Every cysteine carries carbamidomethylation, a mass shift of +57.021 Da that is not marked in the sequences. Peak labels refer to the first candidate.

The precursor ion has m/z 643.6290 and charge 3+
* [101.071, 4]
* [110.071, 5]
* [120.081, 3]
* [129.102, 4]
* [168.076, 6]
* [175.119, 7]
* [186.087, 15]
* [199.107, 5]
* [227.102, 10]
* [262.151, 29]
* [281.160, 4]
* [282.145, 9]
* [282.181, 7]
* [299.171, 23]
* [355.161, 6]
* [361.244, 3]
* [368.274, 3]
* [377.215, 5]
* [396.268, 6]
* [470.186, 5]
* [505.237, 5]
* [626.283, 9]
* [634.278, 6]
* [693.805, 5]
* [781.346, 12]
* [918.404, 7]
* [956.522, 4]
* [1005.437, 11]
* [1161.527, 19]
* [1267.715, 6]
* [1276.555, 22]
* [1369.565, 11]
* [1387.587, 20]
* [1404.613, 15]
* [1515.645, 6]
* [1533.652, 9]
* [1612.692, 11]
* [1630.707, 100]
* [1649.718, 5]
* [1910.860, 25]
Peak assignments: y15 1630.707, y2 262.151, b3 299.171, y12 1276.555, y13-NH3 1387.587, y11 1161.527, y13 1404.613, b2 186.087, y7 781.346, y15-H2O 1612.692, y9 1005.437, int PE 227.102, y14 1533.652, b3-NH3 282.145, y1 175.119, y8 918.404, int PEQ 355.161, b2-H2O 168.076, y6 634.278, y14-H2O 1515.645, y5 505.237, int PE-CO 199.107, immonium H 110.071, int PEQN[Deamidated] 470.186, y13-H2O^2+ 693.805, b16-H2O 1649.718, b3-H2O 281.160, a1 101.071, immonium F 120.081
Best hit: QGLPEQN[Deamidated]GVSHFEAGDSR
Estimated probability: 0.98
Monoisotopic mass: 1927.8660 Da | Matched intensity: 82% | Backbone bonds with an ion: 13 of 17 | Observed mass: 1927.865 Da | Order not shown by the fragments: Q1-G2, G8-V9, A14-D16

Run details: The biological source of the sample is Nicotiana benthamiana. Sample details: material: leaf nuclear fractions and isolated Cajal bodies; extract: fluorescence-activated sorted nuclei and particles, crosslink reversed; method: label-free, Orbitrap Exploris 480, top20 HCD; pooled peak list. Enzyme used for proteolysis: trypsin. The software merged each recognised isotope cluster into one peak at charge 1.